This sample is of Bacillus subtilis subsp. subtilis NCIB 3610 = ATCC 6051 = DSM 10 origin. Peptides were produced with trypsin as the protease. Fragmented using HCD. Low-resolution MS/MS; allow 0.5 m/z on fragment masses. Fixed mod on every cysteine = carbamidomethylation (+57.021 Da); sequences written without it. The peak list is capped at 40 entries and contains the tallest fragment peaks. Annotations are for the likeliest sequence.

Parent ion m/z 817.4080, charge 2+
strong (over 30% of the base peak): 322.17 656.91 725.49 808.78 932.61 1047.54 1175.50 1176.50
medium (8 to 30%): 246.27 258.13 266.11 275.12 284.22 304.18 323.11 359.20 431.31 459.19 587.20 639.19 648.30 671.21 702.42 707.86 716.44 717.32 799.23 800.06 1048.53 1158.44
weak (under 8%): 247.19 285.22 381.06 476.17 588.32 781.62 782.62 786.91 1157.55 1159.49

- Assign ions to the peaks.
  y2 246.27
b3-H2O 304.18
b3 322.17
y3 359.20
a4 431.31
b4 459.19
b5 587.20
y11(2+) 656.91
b6 702.42
y12-H2O(2+) 716.44
y12(2+) 725.49
b7-NH3 799.23
prec-H2O(2+) 808.78
y8 932.61
y9 1047.54
y9 M+1 1048.53
y10-H2O 1157.55
y10-NH3 1158.44
y10-NH3 M+1 1159.49
y10 1175.50
y10 M+1 1176.50

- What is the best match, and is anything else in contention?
  ALHHQDNTTQEIAR (0.99)

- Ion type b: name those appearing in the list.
  b3, b4, b5 and b6.

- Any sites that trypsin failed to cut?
  No missed cleavages.